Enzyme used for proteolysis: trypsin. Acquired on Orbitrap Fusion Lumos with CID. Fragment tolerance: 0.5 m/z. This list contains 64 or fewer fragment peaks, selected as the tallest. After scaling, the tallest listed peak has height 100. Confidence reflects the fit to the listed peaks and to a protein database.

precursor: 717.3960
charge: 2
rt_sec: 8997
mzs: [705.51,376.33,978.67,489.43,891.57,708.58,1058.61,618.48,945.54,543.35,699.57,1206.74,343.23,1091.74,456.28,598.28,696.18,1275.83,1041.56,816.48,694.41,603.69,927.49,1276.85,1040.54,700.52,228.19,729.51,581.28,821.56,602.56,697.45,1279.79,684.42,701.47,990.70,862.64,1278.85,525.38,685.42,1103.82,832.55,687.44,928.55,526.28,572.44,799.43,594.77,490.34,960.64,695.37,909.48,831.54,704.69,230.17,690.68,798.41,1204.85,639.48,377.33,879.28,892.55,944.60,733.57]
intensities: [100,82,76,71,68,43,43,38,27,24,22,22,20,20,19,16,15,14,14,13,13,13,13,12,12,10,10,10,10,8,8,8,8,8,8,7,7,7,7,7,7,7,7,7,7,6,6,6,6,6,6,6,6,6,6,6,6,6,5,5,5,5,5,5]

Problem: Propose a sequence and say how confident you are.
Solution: NLDLSWSELK(tmt)
Assignment confidence: 99%
Other candidates: nothing close

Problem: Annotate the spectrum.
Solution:
y1+: 376.33
y2+: 489.43
y3+: 618.48
y4+: 705.51
y5+: 891.57
y6+: 978.67
y7+: 1091.74
y8+: 1206.74
b2+: 228.19
b3+: 343.23
b4+: 456.28
b5+: 543.35
b6+: 729.51
b7+: 816.48
b8+: 945.54
b9+: 1058.61
y4-H2O+: 687.44
y6-H2O+: 960.64
b5-H2O+: 525.38
b7-H2O+: 798.41
b7-NH3+: 799.43
b8-H2O+: 927.49
b9-H2O+: 1040.54
b9-NH3+: 1041.56
precursor-H2O++: 708.58
y1+ iso1: 377.33
y2+ iso1: 490.34
y5+ iso1: 892.55